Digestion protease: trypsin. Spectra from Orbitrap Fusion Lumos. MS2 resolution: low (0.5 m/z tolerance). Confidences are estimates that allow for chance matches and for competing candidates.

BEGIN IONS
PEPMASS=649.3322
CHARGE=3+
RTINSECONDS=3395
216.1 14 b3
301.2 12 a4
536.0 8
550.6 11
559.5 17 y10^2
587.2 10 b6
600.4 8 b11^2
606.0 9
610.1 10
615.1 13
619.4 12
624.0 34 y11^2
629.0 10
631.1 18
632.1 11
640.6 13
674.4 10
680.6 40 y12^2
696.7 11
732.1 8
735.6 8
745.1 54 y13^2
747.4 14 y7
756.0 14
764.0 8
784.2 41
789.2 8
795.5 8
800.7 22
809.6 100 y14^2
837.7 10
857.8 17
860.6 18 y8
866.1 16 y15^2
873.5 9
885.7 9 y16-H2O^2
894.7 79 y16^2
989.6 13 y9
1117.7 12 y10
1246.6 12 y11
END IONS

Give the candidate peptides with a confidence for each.
SAGLEEIEQELTTKQGGR
Certainty: 99%

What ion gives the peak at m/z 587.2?
The peak at m/z 587.2 is the ion b6, which here means the first 6 residues (SAGLEE), charge 1+.